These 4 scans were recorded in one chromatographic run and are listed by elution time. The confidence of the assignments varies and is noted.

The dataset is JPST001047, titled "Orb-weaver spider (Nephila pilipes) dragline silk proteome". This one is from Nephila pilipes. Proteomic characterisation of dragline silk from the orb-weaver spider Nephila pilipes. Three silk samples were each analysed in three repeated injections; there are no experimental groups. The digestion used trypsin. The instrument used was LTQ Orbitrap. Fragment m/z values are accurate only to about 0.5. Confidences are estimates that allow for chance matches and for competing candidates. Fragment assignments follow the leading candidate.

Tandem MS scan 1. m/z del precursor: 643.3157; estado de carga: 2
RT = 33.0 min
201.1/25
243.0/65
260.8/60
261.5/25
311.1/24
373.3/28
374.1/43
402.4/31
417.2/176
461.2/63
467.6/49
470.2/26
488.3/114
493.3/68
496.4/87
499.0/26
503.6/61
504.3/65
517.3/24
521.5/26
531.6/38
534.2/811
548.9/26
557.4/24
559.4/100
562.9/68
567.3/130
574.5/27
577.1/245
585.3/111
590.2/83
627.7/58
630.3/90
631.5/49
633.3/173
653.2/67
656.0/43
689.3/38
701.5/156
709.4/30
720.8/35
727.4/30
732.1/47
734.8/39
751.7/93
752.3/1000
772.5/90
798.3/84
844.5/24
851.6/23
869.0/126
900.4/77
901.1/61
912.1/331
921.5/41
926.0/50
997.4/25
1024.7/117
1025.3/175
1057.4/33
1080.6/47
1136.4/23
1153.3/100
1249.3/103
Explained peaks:
417.2 y5
488.3 y6
559.4 y7
630.3 y8
701.5 y9
772.5 y10
900.4 y12
585.3 b8
727.4 b10
798.3 b11
997.4 b14
470.2 y6-H2O
496.4 b7-H2O
567.3 b8-H2O
709.4 b10-H2O
Possible peptides: {"GEGAAGAAAAAAGAGGR": "99%"}
PTMs: none
Intensity explained: 21%
Source protein: Major ampullate spidroin 3C variant 1 (MaSp3C1, A0A8X6USJ2)

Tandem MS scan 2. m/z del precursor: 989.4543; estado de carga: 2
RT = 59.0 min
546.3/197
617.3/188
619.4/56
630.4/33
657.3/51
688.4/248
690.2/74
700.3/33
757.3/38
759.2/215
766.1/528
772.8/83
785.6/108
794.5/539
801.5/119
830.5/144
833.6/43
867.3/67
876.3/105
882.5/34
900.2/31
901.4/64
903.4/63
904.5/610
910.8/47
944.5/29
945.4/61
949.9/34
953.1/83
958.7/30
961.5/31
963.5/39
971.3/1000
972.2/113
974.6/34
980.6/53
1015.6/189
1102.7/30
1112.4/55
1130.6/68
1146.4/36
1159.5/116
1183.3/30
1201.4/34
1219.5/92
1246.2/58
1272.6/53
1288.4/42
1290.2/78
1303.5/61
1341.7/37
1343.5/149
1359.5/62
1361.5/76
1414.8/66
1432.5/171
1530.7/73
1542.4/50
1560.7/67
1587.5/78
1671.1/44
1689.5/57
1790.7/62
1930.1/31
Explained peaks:
619.4 y7
903.4 y11
974.6 y12
772.8 y20 2+
801.5 y21 2+
1146.4 b15
1288.4 b17
1359.5 b18
1560.7 b21
700.3 b9-H2O
1341.7 b18-H2O
980.6 prec-H2O 2+
Possible peptides: {"GVGYGP(+15.99)GGGSGAAAAAAAGSGEGGR": "35%"}

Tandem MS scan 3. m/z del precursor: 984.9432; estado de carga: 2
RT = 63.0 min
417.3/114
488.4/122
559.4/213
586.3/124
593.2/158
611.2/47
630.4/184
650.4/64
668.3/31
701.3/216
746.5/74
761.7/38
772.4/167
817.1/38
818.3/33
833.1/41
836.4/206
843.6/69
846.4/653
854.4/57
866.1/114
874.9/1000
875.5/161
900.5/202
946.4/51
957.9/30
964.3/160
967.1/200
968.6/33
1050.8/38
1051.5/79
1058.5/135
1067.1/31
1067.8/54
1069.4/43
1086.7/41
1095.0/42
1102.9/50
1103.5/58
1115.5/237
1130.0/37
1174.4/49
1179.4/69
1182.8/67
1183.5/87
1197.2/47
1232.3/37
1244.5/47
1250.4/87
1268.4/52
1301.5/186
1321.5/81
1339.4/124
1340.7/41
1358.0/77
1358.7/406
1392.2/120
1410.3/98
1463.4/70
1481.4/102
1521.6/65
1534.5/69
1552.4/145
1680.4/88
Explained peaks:
417.3 y5
488.4 y6
559.4 y7
630.4 y8
701.3 y9
772.4 y10
843.6 y11
900.5 y12
1058.5 y14
1115.5 y15
1244.5 y16
1301.5 y17
1358.7 y18
1521.6 y19
846.4 y21 2+
874.9 y22 2+
611.2 b6
668.3 b7
854.4 b9
1069.4 b12
1268.4 b15
1339.4 b16
1481.4 b18
1340.7 y18-H2O
866.1 y22-H2O 2+
593.2 b6-H2O
650.4 b7-H2O
836.4 b9-H2O
964.3 b11-H2O
1051.5 b12-H2O
1179.4 b14-H2O
1250.4 b15-H2O
1321.5 b16-H2O
1534.5 b19-H2O
Possible peptides: {"GYGP(+15.99)GYGGEGASGAAAAAAGAGGR": "75%"}

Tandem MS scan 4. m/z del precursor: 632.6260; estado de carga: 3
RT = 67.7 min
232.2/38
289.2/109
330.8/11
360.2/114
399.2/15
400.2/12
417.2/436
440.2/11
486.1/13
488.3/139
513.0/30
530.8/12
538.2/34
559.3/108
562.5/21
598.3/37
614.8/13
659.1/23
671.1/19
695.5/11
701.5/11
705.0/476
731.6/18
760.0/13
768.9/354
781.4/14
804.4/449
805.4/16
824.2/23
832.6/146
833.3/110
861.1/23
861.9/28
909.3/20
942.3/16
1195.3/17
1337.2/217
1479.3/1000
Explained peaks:
232.2 y2
289.2 y3
360.2 y4
417.2 y5
488.3 y6
559.3 y7
538.2 b5
781.4 b8
909.3 b10
598.3 b14 2+
705.0 b17 2+
768.9 b19 2+
804.4 b20 2+
832.6 b21 2+
Possible peptides: {"YGPGYGGEGASGAAAAAAGAGGR": "90%"}
PTMs: none
Intensity explained: 60%
Source protein: Major ampullate spidroin 3C variant 1 (MaSp3C1, A0A8X6USJ2)